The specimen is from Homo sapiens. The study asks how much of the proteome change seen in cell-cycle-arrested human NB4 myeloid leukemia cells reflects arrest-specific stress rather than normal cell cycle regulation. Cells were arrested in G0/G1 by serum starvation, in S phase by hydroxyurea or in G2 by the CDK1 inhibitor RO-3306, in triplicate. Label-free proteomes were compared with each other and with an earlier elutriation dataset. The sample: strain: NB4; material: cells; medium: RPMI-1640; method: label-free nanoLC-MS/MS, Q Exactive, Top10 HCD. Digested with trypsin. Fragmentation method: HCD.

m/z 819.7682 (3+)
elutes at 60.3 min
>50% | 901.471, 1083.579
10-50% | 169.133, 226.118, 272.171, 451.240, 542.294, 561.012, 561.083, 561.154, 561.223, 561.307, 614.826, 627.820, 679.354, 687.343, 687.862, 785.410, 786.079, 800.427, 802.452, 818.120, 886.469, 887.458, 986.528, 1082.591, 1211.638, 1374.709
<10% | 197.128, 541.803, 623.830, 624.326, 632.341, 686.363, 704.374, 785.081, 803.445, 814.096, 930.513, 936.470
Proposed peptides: {"PQVQLHVQSQTQPVSLANTQ(deam)PR": "possible", "PQVQLHVQSQTQPVSLAN(deam)TQPR": "possible"}
From protein: Zyxin (ZYX, Q15942)
Position in protein: 232-253
Annotation (top candidate): 169.13 internal PV-CO | 197.13 internal PV | 226.12 b2 | 272.17 y2 | 542.29 y10(2+) | 614.83 b11-H2O(2+) | 623.83 b11(2+) | 624.33 b11(2+) isotope | 679.35 b12-NH3(2+) | 686.36 b6-NH3 | 687.34 y6 | 687.86 b12(2+) | 800.43 y7 | 802.45 b7 | 814.10 p-NH3(3+) | 887.46 y8 | 930.51 b8 | 986.53 y9 | 1083.58 y10 | 1211.64 y11 | 1374.71 b12